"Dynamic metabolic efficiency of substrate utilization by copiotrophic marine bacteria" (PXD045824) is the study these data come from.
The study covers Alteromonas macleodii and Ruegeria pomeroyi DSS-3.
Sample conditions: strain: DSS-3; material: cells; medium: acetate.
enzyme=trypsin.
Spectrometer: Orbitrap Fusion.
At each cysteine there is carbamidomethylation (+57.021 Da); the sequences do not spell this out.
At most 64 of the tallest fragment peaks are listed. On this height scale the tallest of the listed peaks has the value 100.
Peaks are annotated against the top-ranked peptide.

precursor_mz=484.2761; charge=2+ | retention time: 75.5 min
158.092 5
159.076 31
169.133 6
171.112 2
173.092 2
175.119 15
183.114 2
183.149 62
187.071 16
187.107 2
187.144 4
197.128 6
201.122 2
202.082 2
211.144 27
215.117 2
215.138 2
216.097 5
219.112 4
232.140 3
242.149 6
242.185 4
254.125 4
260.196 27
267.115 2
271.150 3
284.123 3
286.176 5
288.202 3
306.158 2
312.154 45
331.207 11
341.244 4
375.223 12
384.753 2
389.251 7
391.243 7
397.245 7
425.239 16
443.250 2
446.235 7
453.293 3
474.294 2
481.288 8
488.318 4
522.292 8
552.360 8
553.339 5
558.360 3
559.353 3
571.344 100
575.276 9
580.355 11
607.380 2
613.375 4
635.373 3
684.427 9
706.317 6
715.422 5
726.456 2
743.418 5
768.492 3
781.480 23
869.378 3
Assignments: 159.076 a2 | 187.071 b2 | 242.185 y2-H2O | 260.196 y2 | 284.123 b3 | 286.176 y5 2+ | 312.154 int(PVD) | 375.223 y3 | 391.243 y7 2+ | 425.239 int(LPVD) | 474.294 y4 | 522.292 int(PLPVD) | 571.344 y5 | 635.373 int(PLPVDL) | 684.427 y6 | 781.480 y7
Potential peptides:
1. GEPLPVDLK	firm
Chemical formula: C44H74N10O14; Monoisotopic mass: 966.5386 Da; Backbone bonds with an ion: 6 of 8; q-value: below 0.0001; Measured neutral mass: 966.538 Da; Order taken from the database: G1-E2, L8-K9